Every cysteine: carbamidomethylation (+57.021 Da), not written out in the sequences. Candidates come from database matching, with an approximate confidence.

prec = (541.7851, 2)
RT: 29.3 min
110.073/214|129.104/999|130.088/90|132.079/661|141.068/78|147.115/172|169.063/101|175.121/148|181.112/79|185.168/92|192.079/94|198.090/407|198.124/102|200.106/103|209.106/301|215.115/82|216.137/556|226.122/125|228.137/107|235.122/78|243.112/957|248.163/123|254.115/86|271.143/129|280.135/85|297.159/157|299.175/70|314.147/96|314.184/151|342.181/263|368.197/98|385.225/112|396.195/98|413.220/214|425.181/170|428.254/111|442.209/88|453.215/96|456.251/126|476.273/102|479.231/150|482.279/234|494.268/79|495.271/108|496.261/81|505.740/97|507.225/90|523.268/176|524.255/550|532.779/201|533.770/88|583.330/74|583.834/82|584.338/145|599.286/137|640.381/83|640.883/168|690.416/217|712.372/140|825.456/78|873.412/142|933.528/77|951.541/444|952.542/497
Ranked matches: {"QEILDEAHK": "probable"}
Mods: none
Chemical formula: C46H75N13O17
Intensity explained: 17%
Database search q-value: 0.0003
Source protein: DNA-directed RNA polymerase subunit beta' (rpoC, A0A2R7ZTM7)
Organism: Carnobacterium divergens
Stretches of unproven order: Q1-E2, D5-H8
Fragment matches:
110.073/214 [imm H]|129.104/999 [y1-H2O]|130.088/90 [y1-NH3]|132.079/661 [?]|141.068/78 [?]|147.115/172 [y1]|169.063/101 [?]|175.121/148 [?]|181.112/79 [?]|185.168/92 [?]|192.079/94 [?]|198.090/407 [?]|198.124/102 [?]|200.106/103 [?]|209.106/301 [?]|215.115/82 [?]|216.137/556 [?]|226.122/125 [?]|228.137/107 [?]|235.122/78 [?]|243.112/957 [?]|248.163/123 [?]|254.115/86 [?]|271.143/129 [?]|280.135/85 [?]|297.159/157 [?]|299.175/70 [?]|314.147/96 [?]|314.184/151 [?]|342.181/263 [?]|368.197/98 [?]|385.225/112 [?]|396.195/98 [?]|413.220/214 [?]|425.181/170 [?]|428.254/111 [?]|442.209/88 [?]|453.215/96 [?]|456.251/126 [?]|476.273/102 [?]|479.231/150 [?]|482.279/234 [?]|494.268/79 [?]|495.271/108 [?]|496.261/81 [?]|505.740/97 [?]|507.225/90 [?]|523.268/176 [?]|524.255/550 [?]|532.779/201 [parent-H2O 2+]|533.770/88 [?]|583.330/74 [?]|583.834/82 [?]|584.338/145 [?]|599.286/137 [y5]|640.381/83 [?]|640.883/168 [?]|690.416/217 [?]|712.372/140 [y6]|825.456/78 [y7]|873.412/142 [?]|933.528/77 [?]|951.541/444 [?]|952.542/497 [?]

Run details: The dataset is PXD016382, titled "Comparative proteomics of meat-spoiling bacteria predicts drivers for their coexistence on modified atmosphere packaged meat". The sample: material: bacterial cells; medium: meat simulation medium; time: exponential growth phase. Proteolysis was carried out with trypsin. Which instrument and fragmentation? Q Exactive HF-X and HCD.